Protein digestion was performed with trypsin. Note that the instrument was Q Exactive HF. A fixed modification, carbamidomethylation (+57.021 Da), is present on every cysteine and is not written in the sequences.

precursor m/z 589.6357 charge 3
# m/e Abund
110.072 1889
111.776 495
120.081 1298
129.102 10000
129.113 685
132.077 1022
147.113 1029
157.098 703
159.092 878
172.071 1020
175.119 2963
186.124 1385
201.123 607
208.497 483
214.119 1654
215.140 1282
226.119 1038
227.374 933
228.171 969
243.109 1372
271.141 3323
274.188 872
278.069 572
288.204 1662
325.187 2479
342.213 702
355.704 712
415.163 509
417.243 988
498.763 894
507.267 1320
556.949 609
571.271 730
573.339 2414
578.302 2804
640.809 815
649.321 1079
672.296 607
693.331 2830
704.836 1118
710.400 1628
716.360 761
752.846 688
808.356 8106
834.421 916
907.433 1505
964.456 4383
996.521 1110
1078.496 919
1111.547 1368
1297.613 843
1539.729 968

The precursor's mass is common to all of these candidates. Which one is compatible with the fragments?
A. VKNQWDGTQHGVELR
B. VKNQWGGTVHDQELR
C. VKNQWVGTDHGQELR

It is A, VKNQWDGTQHGVELR.

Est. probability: 99%
Explained peaks: 110.072 = H immonium, 129.113 = R immonium, 159.092 = W immonium, 175.119 = y1, 228.171 = b2, 288.204 = y2, 325.187 = b3-NH3, 342.213 = b3, 355.704 = y6 2+, 417.243 = y3, 498.763 = y9 2+, 573.339 = y5, 640.809 = y11-NH3 2+, 649.321 = y11 2+, 704.836 = y12-NH3 2+, 710.400 = y6, 834.421 = y14 2+, 996.521 = y9, 1111.547 = y10, 1297.613 = y11, 1539.729 = y13